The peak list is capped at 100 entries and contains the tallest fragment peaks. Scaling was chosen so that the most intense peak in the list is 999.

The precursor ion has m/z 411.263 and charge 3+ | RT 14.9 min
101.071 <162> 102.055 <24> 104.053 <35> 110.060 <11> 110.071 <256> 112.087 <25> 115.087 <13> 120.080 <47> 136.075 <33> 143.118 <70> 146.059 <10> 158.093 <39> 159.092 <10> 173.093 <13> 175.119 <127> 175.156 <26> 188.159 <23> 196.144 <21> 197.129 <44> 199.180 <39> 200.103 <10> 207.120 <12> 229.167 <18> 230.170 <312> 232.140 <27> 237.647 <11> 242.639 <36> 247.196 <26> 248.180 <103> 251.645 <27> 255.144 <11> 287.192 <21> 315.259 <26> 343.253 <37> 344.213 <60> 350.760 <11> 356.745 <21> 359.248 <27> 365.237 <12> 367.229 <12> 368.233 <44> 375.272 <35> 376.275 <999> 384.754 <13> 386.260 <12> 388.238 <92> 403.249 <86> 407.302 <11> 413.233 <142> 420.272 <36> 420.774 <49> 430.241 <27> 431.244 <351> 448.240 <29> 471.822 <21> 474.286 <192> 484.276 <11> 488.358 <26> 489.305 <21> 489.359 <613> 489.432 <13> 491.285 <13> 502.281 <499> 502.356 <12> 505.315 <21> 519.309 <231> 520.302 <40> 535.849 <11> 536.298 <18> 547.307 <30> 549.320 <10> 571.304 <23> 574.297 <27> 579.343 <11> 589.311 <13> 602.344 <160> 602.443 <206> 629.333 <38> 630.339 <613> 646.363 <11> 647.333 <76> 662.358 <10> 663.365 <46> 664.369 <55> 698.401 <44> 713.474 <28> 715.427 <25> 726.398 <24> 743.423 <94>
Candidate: (tmt)-GGSAQLIK(tmt), probability 99%
Mods: a TMT 6/10/11-plex tag on the N-terminus and a TMT 6/10/11-plex tag on K8
Molecular formula: C49[13C]8H100N12[15N]2O15
Matched intensity: 66%
Species: Qipengyuania flava
Measured neutral mass: 1230.767 Da
Annotated peaks: imm Q 101.07, internal AQ 200.10, cleaved tag 230.17, b1 287.19, b2 344.21, y1-NH3 359.25, y1 376.28, a3 403.25, b3-H2O 413.23, b3 431.24, a4 474.29, y2 489.36, b4 502.28, a5 602.34, y3 602.44, b5 630.34, y4-NH3 713.47, a6 715.43, b6-NH3 726.40, b6 743.42

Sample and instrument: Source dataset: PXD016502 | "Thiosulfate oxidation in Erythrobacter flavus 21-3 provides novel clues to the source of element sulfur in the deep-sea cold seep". The origin of the sample is Qipengyuania flava. Sample details: strain: 21-3; genome: CP032228; material: cells; genotype: wild type; medium: 2216E marine broth in artificial seawater. For digestion, trypsin was used. Instrument: Q Exactive Plus, HCD.